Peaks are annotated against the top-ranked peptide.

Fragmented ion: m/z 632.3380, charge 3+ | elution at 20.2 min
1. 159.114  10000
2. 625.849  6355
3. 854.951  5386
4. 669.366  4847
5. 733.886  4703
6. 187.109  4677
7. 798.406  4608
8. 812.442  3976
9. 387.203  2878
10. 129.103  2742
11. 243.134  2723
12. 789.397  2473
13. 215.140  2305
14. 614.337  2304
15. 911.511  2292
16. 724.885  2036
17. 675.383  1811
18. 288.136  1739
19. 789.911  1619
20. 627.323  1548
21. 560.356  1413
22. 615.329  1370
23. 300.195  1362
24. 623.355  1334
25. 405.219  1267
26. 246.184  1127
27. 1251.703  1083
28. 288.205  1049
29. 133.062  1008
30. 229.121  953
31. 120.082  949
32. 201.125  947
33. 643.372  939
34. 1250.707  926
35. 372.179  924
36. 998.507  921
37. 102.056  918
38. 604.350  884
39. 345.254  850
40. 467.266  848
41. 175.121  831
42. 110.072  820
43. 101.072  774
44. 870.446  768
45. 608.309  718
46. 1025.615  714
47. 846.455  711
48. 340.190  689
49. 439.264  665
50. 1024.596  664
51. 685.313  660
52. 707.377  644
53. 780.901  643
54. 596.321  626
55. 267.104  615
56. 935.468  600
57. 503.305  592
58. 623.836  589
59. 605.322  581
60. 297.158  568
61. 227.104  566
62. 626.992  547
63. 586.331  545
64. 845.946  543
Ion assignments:
560.356 y5
675.383 y6
812.442 y7
911.511 y8
1024.596 y9
625.849 y11²⁺
669.366 y12²⁺
733.886 y13²⁺
798.406 y14²⁺
854.951 y15²⁺
187.109 b2
300.195 b3
129.103 y1-H2O
724.885 y13-H2O²⁺
789.397 y14-H2O²⁺
845.946 y15-H2O²⁺
159.114 a2
215.140 int(LE-CO)
227.104 int(PE)
243.134 int(LE)
340.190 int(PEL)
372.179 int(LEE)
102.056 imm. E
110.072 imm. H
846.455 y15-H2O²⁺+i
Candidate: SVLEESPELVHDSVARK, 0.99
Formula: C81H135N23O29 | Explained intensity: 65% | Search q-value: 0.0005 | Protein match: ATP-binding protein (SAMN02745219_01082, A0A1M6E0A6) | Order not shown by the fragments: S1-V2, P7-E8, S13-K17

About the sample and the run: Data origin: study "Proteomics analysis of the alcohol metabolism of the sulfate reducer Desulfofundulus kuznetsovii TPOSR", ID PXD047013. The sample was sourced from Desulfofundulus sp. TPOSR. Recorded for this sample: strain: TPOSR (DSM 110707); genome: GCF_011393055.1; material: cells; treatment: methanol (20 mM) as electron donor; time: mid-exponential phase. Proteins were subjected to digestion with trypsin. The spectra come from Orbitrap Exploris 480, and fragmentation was by HCD.